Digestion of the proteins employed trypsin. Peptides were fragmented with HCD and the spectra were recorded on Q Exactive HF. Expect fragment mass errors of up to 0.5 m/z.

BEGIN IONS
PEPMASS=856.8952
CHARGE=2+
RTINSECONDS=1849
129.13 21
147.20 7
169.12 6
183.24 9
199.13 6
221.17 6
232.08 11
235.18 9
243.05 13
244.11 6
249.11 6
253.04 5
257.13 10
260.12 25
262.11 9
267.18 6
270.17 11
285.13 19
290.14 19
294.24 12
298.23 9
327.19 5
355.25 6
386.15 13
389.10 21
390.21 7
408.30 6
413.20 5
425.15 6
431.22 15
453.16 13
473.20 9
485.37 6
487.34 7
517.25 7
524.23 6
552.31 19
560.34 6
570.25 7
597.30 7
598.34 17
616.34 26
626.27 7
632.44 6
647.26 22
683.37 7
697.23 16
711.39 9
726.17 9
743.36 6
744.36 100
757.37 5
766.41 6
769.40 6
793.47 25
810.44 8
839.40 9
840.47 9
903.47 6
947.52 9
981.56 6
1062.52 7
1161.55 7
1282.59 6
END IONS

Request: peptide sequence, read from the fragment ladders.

Given a precursor m/z of 856.8952 and a charge of 2+, the neutral mass equals 1711.776 Da.

y ions: C-terminus first, starting mass water plus a proton (19.018):
y1 147.20: +128.18 = K/Q
y2 294.24: +147.04 = F
y3 431.22: +136.98 = H
y4 560.34: +129.12 = E
y5 697.23: +136.89 = H
y6 810.44: +113.21 = L/I
y7 947.52: +137.08 = H
y8 1062.52: +115.00 = D
y9 1161.55: +99.03 = V
From the last y ion to the whole peptide (MH+): 551.23 = a stretch that the mass alone does not identify

b series, read from the N-terminus, beginning at a proton (1.007):
b2 260.12: +259.11 = a gap (could be C(+57.02) + V, or K/Q + M, in either order)
b3 389.10: +128.98 = E
b4 552.31: +163.21 = Y
b6 766.41: +214.10 = a gap (could be D + V, or L/I + T, in either order)
b7 903.47: +137.06 = H
b? 1282.59: +379.12 = a stretch that the mass alone does not identify
Mass difference, last b ion to MH+ minus H2O: 412.18 = a stretch that the mass alone does not identify

That gives <gap 259.11>EYVDHLHEHF(K/Q); these steps do not settle the rest. Any L could be I.

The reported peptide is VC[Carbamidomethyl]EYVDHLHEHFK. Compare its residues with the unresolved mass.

259.11: VC[Carbamidomethyl], 259.099 by calculation
Total: 1711.778 Da calculated, 1711.776 Da from the precursor.

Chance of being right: 0.99
Matched peaks: y1-H2O (129.13), y1 (147.20), a2 (232.08), b2-NH3 (243.05), b2 (260.12), y2 (294.24), b3 (389.10), b3 isotope (390.21), y3-H2O (413.20), y3 (431.22), a4 (524.23), b4 (552.31), y4 (560.34), y5 (697.23), b6 (766.41), y6-NH3 (793.47), y6 (810.44), b7 (903.47), y7 (947.52), y8 (1062.52), y9 (1161.55), b10 (1282.59)